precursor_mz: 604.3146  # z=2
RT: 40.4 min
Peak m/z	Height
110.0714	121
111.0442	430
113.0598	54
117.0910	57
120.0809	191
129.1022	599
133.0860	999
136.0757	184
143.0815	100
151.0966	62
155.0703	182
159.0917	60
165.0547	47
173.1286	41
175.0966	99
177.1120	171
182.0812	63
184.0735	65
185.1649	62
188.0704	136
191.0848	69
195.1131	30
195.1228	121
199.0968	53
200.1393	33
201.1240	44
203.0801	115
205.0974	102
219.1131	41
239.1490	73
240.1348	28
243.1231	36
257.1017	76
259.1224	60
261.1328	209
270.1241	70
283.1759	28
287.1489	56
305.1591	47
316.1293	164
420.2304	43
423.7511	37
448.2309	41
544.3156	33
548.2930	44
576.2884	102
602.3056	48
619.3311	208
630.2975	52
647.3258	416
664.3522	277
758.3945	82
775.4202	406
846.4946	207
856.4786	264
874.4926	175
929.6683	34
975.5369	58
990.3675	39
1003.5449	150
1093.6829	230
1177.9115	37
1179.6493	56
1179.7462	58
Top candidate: RQYQAKVEW, probability 99%
Modified residues: none
Theoretical neutral mass: 1206.6146 Da
Error: +0.1 ppm
Matched intensity: 33%
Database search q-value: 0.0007
Protein's organism: Homo sapiens
Precursor neutral mass: 1206.615 Da
Peaks accounted for: 136.08 (imm(Y)), 159.09 (imm(W)), 205.10 (y1), 316.13 (y2-18), 420.23 (a3), 448.23 (b3), 548.29 (a4), 576.29 (b4), 619.33 (a5), 630.30 (b5-17), 647.33 (b5), 758.39 (b6-17), 775.42 (b6), 846.49 (a7), 856.48 (b7-18), 874.49 (b7), 975.54 (a8), 1003.54 (b8)

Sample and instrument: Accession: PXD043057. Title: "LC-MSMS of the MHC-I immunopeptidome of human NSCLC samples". Sample species: Homo sapiens. There was no protease digestion in this experiment. The measurements were made on orbitrap.